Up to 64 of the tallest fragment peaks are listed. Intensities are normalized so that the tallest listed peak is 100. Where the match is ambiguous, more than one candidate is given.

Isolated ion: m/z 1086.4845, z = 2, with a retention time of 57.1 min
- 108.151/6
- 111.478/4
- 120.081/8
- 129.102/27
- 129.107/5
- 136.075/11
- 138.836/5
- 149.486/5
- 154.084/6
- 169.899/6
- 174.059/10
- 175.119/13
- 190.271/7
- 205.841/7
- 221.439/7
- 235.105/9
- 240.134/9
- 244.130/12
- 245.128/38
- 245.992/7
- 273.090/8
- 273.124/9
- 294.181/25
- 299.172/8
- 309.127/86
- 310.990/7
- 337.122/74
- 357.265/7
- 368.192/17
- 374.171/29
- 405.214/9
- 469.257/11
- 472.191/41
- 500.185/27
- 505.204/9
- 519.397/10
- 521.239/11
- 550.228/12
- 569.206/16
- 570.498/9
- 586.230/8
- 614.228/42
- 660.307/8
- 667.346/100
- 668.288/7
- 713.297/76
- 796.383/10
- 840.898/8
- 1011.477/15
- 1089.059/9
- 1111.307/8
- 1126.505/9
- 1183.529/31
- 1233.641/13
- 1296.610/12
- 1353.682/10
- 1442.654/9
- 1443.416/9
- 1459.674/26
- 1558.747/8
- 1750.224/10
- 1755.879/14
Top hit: [+42.0106]-MYYNVYIGDNTEPFEFK
Certainty: highly likely
Competing matches: nothing close
Modifications: acetylation on the N-terminus
Calculated monoisotopic mass: 2170.9558 Da
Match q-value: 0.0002
Observed mass: 2170.954 Da
Order taken from the database: N10-T11, P13-E15, F16-K17
Assignments:
- 108.151/6 [?]
- 111.478/4 [?]
- 120.081/8 [Imm-F]
- 129.102/27 [y(1)-H2O]
- 129.107/5 [?]
- 136.075/11 [Imm-Y]
- 138.836/5 [?]
- 149.486/5 [?]
- 154.084/6 [?]
- 169.899/6 [?]
- 174.059/10 [b(1)]
- 175.119/13 [?]
- 190.271/7 [?]
- 205.841/7 [?]
- 221.439/7 [?]
- 235.105/9 [?]
- 240.134/9 [?]
- 244.130/12 [?]
- 245.128/38 [int. PF]
- 245.992/7 [?]
- 273.090/8 [?]
- 273.124/9 [?]
- 294.181/25 [y(2)]
- 299.172/8 [?]
- 309.127/86 [a(2)]
- 310.990/7 [?]
- 337.122/74 [b(2)]
- 357.265/7 [?]
- 368.192/17 [?]
- 374.171/29 [int. EPF]
- 405.214/9 [y(3)-H2O]
- 469.257/11 [?]
- 472.191/41 [a(3)]
- 500.185/27 [b(3)]
- 505.204/9 [?]
- 519.397/10 [?]
- 521.239/11 [int. PFEF]
- 550.228/12 [?]
- 569.206/16 [?]
- 570.498/9 [?]
- 586.230/8 [a(4)]
- 614.228/42 [b(4)]
- 660.307/8 [?]
- 667.346/100 [y(5)]
- 668.288/7 [?]
- 713.297/76 [b(5)]
- 796.383/10 [y(6)]
- 840.898/8 [?]
- 1011.477/15 [y(8)]
- 1089.059/9 [?]
- 1111.307/8 [?]
- 1126.505/9 [y(9)]
- 1183.529/31 [y(10)]
- 1233.641/13 [?]
- 1296.610/12 [y(11)]
- 1353.682/10 [?]
- 1442.654/9 [y(12)-NH3]
- 1443.416/9 [?]
- 1459.674/26 [y(12)]
- 1558.747/8 [y(13)]
- 1750.224/10 [?]
- 1755.879/14 [?]

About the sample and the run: Sample: Prevotella intermedia ATCC 25611 = DSM 20706. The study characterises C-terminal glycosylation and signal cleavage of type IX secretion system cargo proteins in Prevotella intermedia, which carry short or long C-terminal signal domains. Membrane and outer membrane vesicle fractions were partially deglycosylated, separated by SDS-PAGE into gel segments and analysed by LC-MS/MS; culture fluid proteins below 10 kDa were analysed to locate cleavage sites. Sample details: strain: ATCC 25611; medium: brain-heart infusion and tryptic soy broth with hemin, vitamin K and cysteine; time: 24 h growth. The sample was digested using trypsin. Instrument: Orbitrap Fusion Lumos.